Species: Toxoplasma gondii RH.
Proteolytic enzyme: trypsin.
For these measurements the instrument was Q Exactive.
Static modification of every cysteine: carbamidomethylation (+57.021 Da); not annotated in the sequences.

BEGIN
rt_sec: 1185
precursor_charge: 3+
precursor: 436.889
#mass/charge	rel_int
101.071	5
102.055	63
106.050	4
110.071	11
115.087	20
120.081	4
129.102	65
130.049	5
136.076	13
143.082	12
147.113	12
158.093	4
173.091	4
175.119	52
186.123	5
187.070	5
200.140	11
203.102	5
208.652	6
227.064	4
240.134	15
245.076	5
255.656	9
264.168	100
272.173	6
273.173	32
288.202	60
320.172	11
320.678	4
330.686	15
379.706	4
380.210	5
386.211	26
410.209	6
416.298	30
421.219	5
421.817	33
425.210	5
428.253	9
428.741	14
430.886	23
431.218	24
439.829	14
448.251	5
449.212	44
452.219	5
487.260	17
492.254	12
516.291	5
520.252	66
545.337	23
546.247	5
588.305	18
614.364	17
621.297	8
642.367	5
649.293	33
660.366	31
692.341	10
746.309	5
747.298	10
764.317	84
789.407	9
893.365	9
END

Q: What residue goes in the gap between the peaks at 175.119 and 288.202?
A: Delta = 113.083; match: leucine or isoleucine (L/I) (residue mass 113.084).

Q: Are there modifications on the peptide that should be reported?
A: None to report.

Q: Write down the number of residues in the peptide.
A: It has 10 residues.

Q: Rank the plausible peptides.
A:
1. RYEAEDEKLR | 0.99

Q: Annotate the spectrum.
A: 102.06 [imm. E] | 136.08 [imm. Y] | 158.09 [y1-NH3] | 175.12 [y1] | 200.14 [y3-NH3 2+] | 208.65 [y3 2+] | 227.06 [int(ED-H2O)] | 245.08 [int(ED)] | 264.17 [y4-H2O 2+] | 273.17 [y4 2+] | 288.20 [y2] | 320.17 [b2] | 330.69 [y5 2+] | 416.30 [y3] | 421.22 [a3] | 430.89 [parent-H2O 3+] | 431.22 [parent-NH3 3+] | 449.21 [b3] | 492.25 [a4] | 520.25 [b4] | 545.34 [y4] | 621.30 [a5] | 649.29 [b5] | 660.37 [y5] | 746.31 [b6-H2O] | 747.30 [b6-NH3] | 764.32 [b6] | 789.41 [y6] | 893.37 [b7]

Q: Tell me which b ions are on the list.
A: b2, b3, b4, b5, b6 and b7.

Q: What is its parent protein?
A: Eukaryotic translation initiation factor 3 subunit B (BN1205_053270, B9PYW7), residues 677 to 686.

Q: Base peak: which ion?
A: m/z 264.168 is labelled y4-H2O 2+, which refers to the last 4 residues (EKLR), charge 2+ after loss of water.